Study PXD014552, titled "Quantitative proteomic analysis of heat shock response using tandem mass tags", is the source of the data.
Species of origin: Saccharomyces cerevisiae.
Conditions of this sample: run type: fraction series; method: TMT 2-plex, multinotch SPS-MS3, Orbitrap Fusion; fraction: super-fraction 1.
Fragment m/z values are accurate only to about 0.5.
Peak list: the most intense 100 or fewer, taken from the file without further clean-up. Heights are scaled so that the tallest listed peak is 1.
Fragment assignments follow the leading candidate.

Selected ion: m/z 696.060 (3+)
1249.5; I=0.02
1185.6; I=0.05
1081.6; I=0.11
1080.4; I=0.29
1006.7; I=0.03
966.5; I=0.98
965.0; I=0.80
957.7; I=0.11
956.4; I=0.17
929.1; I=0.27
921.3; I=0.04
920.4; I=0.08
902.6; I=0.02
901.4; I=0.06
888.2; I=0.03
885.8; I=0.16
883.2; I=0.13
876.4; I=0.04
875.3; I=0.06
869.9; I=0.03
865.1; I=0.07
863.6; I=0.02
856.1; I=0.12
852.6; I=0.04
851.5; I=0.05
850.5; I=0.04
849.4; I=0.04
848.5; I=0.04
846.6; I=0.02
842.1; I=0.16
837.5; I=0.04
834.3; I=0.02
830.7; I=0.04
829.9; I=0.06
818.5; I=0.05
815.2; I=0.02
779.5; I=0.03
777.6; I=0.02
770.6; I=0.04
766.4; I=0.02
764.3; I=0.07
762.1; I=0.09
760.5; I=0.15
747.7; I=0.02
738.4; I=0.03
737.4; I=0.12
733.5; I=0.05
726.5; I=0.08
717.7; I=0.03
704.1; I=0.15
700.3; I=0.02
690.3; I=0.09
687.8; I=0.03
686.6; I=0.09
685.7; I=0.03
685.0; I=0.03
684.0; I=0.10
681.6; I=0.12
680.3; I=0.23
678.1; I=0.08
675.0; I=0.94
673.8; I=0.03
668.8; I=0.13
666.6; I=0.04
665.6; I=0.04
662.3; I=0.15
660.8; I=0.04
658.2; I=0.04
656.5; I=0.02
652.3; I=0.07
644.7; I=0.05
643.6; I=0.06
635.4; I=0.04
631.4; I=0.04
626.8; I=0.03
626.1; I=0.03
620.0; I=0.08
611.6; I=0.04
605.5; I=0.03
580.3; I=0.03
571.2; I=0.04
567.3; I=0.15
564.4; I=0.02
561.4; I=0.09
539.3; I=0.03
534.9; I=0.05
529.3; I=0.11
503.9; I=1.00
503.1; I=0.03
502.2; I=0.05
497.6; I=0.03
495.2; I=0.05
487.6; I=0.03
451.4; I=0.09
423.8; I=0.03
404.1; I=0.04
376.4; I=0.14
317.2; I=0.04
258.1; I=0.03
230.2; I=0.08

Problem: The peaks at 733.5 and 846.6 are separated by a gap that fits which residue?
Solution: The gap amounts to 113.1; the matching residue is leucine or isoleucine (L/I) at residue mass 113.1.

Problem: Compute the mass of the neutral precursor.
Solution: 2085.158 Da [(m/z − 1.00728) × 3].

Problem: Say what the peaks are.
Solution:
- 733.5: y2
- 846.6: y3
- 503.9: y4(2+)
- 561.4: y5(2+)
- 675.0: y7(2+)
- 704.1: y8(2+)
- 760.5: y9(2+)
- 842.1: y10(2+)
- 885.8: y11(2+)
- 317.2: b1
- 404.1: b2
- 567.3: b3
- 680.3: b4
- 737.4: b5
- 1080.4: b8
- 856.1: b11(2+)
- 662.3: b4-H2O
- 539.3: a3
- 668.8: b10-H2O(2+) or b10-NH3(2+)
- 690.3: precursor-H2O(3+)
- 738.4: b5 isotope

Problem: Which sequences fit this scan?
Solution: {"[TMT6plex]-SSYLGPMDC[Carbamidomethyl]LK[TMT6plex]K[TMT6plex]": "99%"}

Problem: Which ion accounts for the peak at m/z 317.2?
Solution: Identity of m/z 317.2: b1 - the first residue (S), charge 1+.

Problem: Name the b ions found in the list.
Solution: b1, b2, b3, b4, b5, b8 and b11.